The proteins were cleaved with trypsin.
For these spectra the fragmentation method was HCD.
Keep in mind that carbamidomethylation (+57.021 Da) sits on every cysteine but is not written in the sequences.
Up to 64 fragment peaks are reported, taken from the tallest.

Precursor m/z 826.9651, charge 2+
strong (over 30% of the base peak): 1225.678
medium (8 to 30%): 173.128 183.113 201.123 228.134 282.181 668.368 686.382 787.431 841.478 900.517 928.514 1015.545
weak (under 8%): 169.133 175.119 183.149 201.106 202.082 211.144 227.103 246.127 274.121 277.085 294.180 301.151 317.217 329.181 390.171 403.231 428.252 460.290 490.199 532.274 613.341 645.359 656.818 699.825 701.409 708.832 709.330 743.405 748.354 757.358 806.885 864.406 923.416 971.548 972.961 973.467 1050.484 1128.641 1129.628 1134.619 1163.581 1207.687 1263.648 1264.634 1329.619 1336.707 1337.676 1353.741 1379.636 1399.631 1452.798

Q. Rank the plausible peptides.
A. {"VTVQPLSSPVLEVER": "99%"}

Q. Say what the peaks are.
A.
y1+: 175.119
y3+: 403.231
y4+: 532.274
y5+: 645.359
y7+: 841.478
y8+: 928.514
y9+: 1015.545
y10+: 1128.641
y11+: 1225.678
y11++: 613.341
y12+: 1353.741
y13+: 1452.798
b2+: 201.123
b4+: 428.252
y12-NH3+: 1336.707
y12-H2O++: 668.368
b2-H2O+: 183.113
b3-H2O+: 282.181
a2+: 173.128
int(PL-CO): 183.149
int(PL): 211.144
int(VQ): 228.134
int(TVQ): 329.181

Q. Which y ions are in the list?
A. y1, y3, y4, y5, y7, y8, y9, y10, y11, y12 and y13.

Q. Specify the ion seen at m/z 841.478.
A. The signal at m/z 841.478 is annotated y7+: the last 7 residues (PVLEVER), charge 1+.